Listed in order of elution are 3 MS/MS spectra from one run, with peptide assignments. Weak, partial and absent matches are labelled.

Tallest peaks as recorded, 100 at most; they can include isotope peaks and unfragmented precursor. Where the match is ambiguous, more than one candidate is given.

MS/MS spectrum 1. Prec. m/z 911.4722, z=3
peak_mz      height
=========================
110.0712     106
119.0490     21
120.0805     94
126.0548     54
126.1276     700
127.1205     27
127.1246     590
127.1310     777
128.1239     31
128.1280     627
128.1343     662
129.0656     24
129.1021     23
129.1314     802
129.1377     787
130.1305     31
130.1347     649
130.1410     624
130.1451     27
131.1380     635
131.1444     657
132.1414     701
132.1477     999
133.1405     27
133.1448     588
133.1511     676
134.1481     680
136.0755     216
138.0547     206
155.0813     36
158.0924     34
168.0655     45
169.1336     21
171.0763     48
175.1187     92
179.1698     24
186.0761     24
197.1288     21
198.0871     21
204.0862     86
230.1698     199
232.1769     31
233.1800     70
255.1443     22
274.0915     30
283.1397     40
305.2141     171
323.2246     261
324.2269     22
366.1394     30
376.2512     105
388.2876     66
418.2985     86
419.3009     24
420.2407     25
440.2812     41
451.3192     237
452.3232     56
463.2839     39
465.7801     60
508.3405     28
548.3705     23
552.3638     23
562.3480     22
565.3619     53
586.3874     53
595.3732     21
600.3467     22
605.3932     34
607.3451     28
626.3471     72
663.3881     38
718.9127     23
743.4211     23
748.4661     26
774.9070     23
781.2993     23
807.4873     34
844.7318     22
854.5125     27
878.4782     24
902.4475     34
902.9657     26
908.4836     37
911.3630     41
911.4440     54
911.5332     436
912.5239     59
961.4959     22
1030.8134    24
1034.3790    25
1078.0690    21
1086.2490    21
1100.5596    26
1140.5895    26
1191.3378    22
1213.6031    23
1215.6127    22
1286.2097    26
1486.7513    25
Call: none found

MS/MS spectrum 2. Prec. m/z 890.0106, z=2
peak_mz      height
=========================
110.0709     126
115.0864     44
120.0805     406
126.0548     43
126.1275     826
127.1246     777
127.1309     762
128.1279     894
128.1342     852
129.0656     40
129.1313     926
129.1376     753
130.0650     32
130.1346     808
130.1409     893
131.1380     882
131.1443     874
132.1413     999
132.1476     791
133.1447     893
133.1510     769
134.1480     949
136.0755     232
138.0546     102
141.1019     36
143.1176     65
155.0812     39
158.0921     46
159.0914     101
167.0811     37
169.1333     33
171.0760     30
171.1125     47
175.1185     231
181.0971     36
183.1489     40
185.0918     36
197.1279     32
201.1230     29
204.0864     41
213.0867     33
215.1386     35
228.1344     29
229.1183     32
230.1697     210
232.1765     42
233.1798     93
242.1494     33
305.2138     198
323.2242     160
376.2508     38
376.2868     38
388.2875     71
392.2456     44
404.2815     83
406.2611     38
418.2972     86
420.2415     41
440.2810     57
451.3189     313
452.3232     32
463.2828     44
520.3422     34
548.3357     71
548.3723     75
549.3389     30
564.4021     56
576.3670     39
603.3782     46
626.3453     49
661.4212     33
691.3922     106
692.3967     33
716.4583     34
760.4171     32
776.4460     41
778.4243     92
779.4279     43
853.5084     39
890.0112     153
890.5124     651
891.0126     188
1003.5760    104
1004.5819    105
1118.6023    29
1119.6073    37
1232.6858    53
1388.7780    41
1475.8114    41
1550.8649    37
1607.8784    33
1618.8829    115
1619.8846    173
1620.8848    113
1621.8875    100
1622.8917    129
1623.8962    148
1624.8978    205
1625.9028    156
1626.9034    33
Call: [TMTpro]-SGVLDESTIATILR [medium, 80%]; or other [very low, 20%]
Fragment annotation: tag reporter (126.1275), tag reporter (127.1246), tag reporter (127.1309), tag reporter (128.1279), tag reporter (128.1342), tag reporter (129.1313), tag reporter (129.1376), tag reporter (130.1346), tag reporter (130.1409), tag reporter (131.1380), tag reporter (131.1443), tag reporter (132.1413), tag reporter (132.1476), tag reporter (133.1447), tag reporter (133.1510), tag reporter (134.1480), y1-NH3 (158.0921), y1 (175.1185), intact tag (305.2138), b1 (392.2456), a3 (520.3422), b3 (548.3357), b3 M+1 (549.3389), b4 (661.4212), b5 (776.4460), precursor^2 (890.0112), y9 (1003.5760), y9 M+1 (1004.5819), y10 (1118.6023), y10 M+1 (1119.6073)

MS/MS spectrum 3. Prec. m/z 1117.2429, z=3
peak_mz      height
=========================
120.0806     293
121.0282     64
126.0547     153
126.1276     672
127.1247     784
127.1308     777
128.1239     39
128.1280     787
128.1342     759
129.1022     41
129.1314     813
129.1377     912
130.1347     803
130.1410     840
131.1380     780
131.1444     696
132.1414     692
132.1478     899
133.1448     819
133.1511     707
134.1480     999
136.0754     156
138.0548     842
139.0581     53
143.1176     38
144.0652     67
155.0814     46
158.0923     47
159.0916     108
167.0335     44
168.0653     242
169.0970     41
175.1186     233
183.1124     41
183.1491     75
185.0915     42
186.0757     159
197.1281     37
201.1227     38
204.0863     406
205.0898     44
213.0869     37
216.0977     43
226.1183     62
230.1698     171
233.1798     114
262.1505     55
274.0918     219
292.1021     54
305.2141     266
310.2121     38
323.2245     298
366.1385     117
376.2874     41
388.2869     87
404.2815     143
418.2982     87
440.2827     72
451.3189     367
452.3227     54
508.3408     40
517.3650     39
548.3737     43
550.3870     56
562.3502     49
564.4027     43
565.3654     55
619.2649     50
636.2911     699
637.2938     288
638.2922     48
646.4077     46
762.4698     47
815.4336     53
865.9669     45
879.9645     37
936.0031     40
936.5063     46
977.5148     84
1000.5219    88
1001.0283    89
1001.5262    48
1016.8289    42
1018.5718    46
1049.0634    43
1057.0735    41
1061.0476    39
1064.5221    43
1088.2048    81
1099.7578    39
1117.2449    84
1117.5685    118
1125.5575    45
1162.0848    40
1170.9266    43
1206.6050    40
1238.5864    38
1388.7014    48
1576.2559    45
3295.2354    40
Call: unassigned

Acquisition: The sample was prepared from Homo sapiens. For digestion, trypsin was used. How were the spectra acquired? On Orbitrap Exploris 480, using HCD.